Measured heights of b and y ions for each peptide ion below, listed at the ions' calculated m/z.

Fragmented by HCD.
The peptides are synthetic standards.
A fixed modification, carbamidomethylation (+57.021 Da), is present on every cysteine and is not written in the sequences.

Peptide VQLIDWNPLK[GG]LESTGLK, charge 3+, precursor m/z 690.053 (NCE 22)
147.113 / 2 y1
228.134 / 66 b2
317.218 / 1 y3
341.218 / 22 b3
418.266 / 1 y4
454.302 / 5 b4
495.285 / 3 y8++
505.298 / 4 y5
569.329 / 3 b5
600.353 / 17 y10++
634.341 / 8 y6
657.375 / 12 y11++
661.367 / 3 b10++
747.425 / 14 y7
750.414 / 10 y12++
755.409 / 2 b6
807.928 / 23 y13++
864.470 / 41 y14++
869.452 / 6 b7
921.012 / 100 y15++
985.041 / 3 y16++
989.563 / 6 y8
1199.699 / 6 y10
1313.742 / 1 y11

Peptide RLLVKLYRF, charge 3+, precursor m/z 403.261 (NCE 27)
166.086 / 3 y1
270.192 / 8 b2
299.671 / 8 y4++
305.724 / 1 b5++
322.187 / 4 y2
362.266 / 16 b6++
363.719 / 15 y5++
383.277 / 51 b3
413.253 / 2 y6++
482.345 / 74 b4
485.251 / 69 y3
526.337 / 1 y8++
598.335 / 100 y4
610.440 / 30 b5
726.430 / 26 y5
825.498 / 2 y6

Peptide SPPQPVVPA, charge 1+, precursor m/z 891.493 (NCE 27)
185.092 / 4 b2
187.108 / 6 y2
282.145 / 2 b3
286.176 / 3 y3
410.203 / 26 b4
482.297 / 21 y5
507.256 / 2 b5
606.325 / 14 b6
705.393 / 100 b7
707.409 / 5 y7
802.446 / 1 b8
804.461 / 7 y8

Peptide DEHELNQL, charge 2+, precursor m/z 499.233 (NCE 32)
132.102 / 45 y1
260.160 / 7 y2
369.656 / 30 b6++
382.136 / 40 b3
433.686 / 9 b7++
511.178 / 100 b4
624.262 / 65 b5
738.305 / 50 b6
866.364 / 18 b7

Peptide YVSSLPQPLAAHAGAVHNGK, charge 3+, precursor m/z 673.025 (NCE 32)
147.113 / 3 y1
204.134 / 4 y2
263.139 / 55 b2
318.177 / 16 y3
350.171 / 11 b3
437.203 / 4 b4
445.733 / 3 y9++
455.236 / 16 y4
481.252 / 2 y10++
516.770 / 6 y11++
550.287 / 4 b5
554.305 / 4 y5
573.312 / 2 y12++
621.839 / 100 y13++
625.342 / 3 y6
668.356 / 3 b13++
682.363 / 17 y7
685.868 / 2 y14++
734.394 / 100 y15++
753.400 / 18 y8
781.920 / 2 b16++
790.936 / 9 y16++
834.452 / 4 y17++
872.451 / 2 b8
877.968 / 28 y18++
890.459 / 20 y9
927.503 / 2 y19++
961.496 / 17 y10
985.535 / 1 b9
1032.533 / 13 y11
1145.617 / 4 y12
1242.670 / 59 y13
1370.729 / 1 y14
1467.781 / 7 y15

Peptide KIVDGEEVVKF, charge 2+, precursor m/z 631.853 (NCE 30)
166.086 / 70 y1
242.186 / 26 b2
294.181 / 100 y2
341.255 / 19 b3
393.250 / 19 y3
456.282 / 22 b4
492.318 / 11 y4
549.314 / 7 b10++
621.361 / 4 y5
642.346 / 11 b6
771.388 / 37 b7
807.425 / 41 y7
870.457 / 70 b8
922.452 / 30 y8
969.525 / 93 b9
1021.520 / 78 y9
1134.604 / 30 y10

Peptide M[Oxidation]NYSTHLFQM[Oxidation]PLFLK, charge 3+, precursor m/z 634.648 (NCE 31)
147.113 / 72 y1
260.197 / 45 y2
262.086 / 57 b2
309.205 / 10 y5++
375.647 / 11 b6++
407.265 / 48 y3
425.149 / 23 b3
569.753 / 21 b9++
617.402 / 100 y5
643.271 / 9 b10++
645.357 / 14 y10++
695.881 / 9 y11++
739.397 / 29 y12++
764.438 / 37 y6
820.929 / 40 y13++
877.950 / 9 y14++
892.496 / 25 y7
1039.564 / 54 y8
1152.649 / 13 y9

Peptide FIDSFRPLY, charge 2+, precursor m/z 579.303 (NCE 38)
182.081 / 3 y1
261.160 / 7 b2
295.165 / 3 y2
376.187 / 3 b3
392.218 / 17 y3
548.319 / 5 y4
695.388 / 8 y5
766.388 / 2 b6
782.420 / 39 y6
897.446 / 100 y7
1010.531 / 10 y8

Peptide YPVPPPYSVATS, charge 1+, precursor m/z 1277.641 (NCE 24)
457.245 / 2 b4
554.297 / 1 b5
724.351 / 1 y7
814.413 / 2 b7
821.404 / 5 y8
901.445 / 2 b8
918.457 / 100 y9
1000.514 / 6 b9
1017.525 / 6 y10
1071.551 / 4 b10
1114.578 / 1 y11
1172.599 / 5 b11